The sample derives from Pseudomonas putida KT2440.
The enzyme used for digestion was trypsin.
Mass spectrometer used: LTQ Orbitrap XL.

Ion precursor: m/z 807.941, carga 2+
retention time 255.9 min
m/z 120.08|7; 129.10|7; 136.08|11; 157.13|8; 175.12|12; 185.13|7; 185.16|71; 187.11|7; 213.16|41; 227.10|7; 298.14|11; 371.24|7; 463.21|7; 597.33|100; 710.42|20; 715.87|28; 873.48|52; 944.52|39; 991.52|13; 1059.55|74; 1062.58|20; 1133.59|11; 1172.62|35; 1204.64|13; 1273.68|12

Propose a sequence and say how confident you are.
LVETLDAYIPEPVR [confident]

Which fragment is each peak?
  597.33 y5
  1059.55 y9
  185.16 a2
  873.48 y7
  213.16 b2
  944.52 y8
  1172.62 y10
  710.42 y6
  175.12 y1
  1273.68 y11
  136.08 immonium Y
  463.21 int. LDAY
  371.24 y3
  227.10 int. PE

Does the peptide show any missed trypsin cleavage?
Zero.

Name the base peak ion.
At m/z 597.33: y5, corresponding to the last 5 residues (PEPVR), charge 1+.

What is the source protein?
Elongation factor Tu-B (tufB, Q88QN7), residues 195 to 208.

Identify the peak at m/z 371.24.
That's y3 at m/z 371.24, in other words the last 3 residues (PVR), charge 1+.